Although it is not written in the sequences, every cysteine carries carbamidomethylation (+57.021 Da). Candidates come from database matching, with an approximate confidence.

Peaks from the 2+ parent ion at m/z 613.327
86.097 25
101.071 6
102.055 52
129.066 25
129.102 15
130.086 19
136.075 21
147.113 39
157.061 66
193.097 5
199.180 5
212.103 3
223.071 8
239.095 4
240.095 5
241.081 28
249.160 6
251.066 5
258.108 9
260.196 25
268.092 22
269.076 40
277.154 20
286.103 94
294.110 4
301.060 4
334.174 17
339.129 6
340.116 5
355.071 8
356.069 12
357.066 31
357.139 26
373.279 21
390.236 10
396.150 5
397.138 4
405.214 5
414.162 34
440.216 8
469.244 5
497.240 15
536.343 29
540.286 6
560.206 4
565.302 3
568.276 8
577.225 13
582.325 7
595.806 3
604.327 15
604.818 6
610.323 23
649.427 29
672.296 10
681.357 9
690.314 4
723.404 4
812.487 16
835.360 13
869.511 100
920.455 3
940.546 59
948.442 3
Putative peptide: (fo)-QEAGYLYLIK (prob. 55%) or other (prob. 45%)
Precursor neutral mass: 1224.639 Da
Identified fragments: 86.10: L/I immonium, 101.07: Q immonium, 102.06: E immonium, 129.07: a1, 129.10: y1-H2O, 130.09: y1-NH3, 136.08: Y immonium, 147.11: y1, 157.06: b1, 249.16: internal-YL-CO, 258.11: a2, 260.20: y2, 268.09: b2-H2O, 269.08: b2-NH3, 277.15: internal-YL, 286.10: b2, 334.17: internal-GYL, 339.13: b3-H2O, 340.12: b3-NH3, 357.14: b3, 373.28: y3, 390.24: internal-LYL, 396.15: b4-H2O, 397.14: b4-NH3, 405.21: internal-AGYL, 414.16: b4, 440.22: internal-YLY, 497.24: internal-GYLY, 536.34: y4, 577.23: b5, 604.82: parent-NH3++, 649.43: y5, 672.30: b6-H2O, 690.31: b6, 812.49: y6, 835.36: b7-H2O, 869.51: y7, 940.55: y8, 948.44: b8-H2O

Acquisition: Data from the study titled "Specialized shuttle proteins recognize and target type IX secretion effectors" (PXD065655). Taxon: Flavobacterium johnsoniae. Sample details: strain: CJ1827 (streptomycin-resistant derivative of ATCC 17061); material: cell lysate; medium: Casitone Yeast Extract (CYE); extract: anti-GFP co-immunoprecipitation after DSSO cross-linking. The digesting enzyme was trypsin. The spectra were recorded on Q Exactive Plus. Processing: isotope clusters collapsed and converted to charge 1; other peaks left as measured.